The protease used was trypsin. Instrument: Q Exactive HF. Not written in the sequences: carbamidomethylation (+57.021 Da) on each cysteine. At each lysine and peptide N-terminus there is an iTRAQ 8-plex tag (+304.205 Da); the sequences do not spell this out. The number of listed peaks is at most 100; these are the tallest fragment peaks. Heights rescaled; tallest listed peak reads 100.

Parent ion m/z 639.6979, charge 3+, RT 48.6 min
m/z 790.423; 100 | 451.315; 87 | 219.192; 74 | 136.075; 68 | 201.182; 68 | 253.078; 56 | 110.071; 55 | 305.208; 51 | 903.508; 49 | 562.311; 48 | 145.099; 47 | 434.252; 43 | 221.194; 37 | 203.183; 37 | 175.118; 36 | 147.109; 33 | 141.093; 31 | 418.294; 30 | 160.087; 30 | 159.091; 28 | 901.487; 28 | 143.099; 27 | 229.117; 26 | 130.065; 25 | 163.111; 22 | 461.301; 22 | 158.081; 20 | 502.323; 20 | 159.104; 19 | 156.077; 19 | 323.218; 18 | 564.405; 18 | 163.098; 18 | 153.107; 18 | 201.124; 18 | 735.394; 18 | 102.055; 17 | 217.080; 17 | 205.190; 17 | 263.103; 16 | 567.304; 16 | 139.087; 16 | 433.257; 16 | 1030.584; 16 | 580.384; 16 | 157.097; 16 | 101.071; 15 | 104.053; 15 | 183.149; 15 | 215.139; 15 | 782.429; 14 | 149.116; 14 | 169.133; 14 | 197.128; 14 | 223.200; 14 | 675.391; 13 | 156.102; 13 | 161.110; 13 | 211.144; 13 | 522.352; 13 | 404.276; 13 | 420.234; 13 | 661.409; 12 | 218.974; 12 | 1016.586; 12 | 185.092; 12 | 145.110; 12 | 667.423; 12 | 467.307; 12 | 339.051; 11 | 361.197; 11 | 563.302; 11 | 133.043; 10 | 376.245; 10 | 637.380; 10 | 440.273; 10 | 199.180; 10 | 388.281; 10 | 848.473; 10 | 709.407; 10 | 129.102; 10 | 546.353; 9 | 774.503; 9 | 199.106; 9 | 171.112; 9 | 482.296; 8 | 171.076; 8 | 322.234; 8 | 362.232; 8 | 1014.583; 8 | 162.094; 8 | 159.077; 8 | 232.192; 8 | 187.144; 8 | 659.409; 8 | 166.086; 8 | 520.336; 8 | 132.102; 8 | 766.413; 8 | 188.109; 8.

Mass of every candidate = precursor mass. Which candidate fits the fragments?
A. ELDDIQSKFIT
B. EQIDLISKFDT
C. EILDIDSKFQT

B

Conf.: very strong, 99%
Identified fragments: 101.071 = Q immonium; 102.055 = y1-H2O; 217.080 = y2-H2O; 305.208 = cleaved tag; 434.252 = b1; 562.311 = b2; 675.391 = b3; 790.423 = b4; 901.487 = y5; 903.508 = b5; 1014.583 = y6; 1016.586 = b6